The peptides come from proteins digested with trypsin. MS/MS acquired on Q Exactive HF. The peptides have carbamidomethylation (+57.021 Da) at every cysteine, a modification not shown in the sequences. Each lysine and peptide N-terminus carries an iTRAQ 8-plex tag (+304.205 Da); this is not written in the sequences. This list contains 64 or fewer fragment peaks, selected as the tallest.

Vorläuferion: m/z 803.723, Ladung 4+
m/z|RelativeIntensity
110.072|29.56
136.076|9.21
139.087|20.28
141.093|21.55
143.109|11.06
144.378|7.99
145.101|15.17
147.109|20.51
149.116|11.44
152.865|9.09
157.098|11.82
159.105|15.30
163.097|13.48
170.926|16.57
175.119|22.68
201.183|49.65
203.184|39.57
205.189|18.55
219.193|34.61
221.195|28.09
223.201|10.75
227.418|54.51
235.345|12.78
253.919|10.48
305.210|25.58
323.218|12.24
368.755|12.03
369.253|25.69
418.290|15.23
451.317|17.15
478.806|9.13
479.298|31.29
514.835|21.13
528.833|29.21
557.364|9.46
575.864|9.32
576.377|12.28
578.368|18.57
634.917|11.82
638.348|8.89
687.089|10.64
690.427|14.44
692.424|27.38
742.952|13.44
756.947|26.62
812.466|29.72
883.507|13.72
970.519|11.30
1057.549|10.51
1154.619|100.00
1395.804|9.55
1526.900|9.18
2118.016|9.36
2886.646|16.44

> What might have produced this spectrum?
KYGVVLDEIKPSSAPELQAVR (very high, 99%)

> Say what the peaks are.
1154.619 = y11, 479.298 = b3++, 812.466 = y7, 528.833 = b4++, 692.424 = b7++, 756.947 = b8++, 369.253 = b1++, 305.210 = intact tag, 175.119 = y1, 578.368 = b5++, 883.507 = y8, 634.917 = b6++, 970.519 = y9, 1057.549 = y10, 136.076 = imm(Y), 638.348 = PELQAV internal